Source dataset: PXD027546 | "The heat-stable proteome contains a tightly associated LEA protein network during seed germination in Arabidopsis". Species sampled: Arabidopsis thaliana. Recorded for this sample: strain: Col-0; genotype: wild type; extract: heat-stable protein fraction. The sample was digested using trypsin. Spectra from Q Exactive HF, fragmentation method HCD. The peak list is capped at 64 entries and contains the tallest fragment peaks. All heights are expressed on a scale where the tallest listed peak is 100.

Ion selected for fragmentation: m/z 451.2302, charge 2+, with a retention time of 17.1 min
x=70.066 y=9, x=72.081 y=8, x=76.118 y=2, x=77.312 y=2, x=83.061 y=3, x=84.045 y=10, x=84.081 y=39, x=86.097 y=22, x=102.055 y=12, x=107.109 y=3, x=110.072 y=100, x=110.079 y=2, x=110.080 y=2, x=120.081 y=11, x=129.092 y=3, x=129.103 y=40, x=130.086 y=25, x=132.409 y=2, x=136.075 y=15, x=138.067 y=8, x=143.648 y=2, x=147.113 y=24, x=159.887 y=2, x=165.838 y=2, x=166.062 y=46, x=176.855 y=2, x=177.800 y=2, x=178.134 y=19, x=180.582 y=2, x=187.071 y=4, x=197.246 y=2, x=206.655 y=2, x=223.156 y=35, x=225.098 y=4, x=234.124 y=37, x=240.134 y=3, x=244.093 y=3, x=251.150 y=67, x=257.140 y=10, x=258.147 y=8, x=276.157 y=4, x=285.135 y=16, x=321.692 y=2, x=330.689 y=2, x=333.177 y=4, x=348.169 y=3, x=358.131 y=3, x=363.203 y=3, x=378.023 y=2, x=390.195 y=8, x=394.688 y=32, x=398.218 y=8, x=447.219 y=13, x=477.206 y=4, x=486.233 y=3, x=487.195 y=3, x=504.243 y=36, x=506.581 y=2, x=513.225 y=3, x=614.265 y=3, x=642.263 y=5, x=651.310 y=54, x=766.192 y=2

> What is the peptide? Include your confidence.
{"LHFGGGGEK": "99%"}

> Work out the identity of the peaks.
84.045 (imm(E-H2O)), 84.081 (imm(K-NH3)), 86.097 (imm(L/I)), 102.055 (imm(E)), 110.072 (imm(H)), 120.081 (imm(F)), 129.103 (y1-H2O), 130.086 (y1-NH3), 147.113 (y1), 187.071 (internal GE), 223.156 (a2), 244.093 (internal GGE), 251.150 (b2), 257.140 (internal HF-CO), 258.147 (y2-H2O), 276.157 (y2), 285.135 (internal HF), 333.177 (y3), 390.195 (y4), 394.688 (y8++), 398.218 (b3), 447.219 (y5), 486.233 (y6-H2O), 504.243 (y6), 651.310 (y7)

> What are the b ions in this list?
b2 and b3.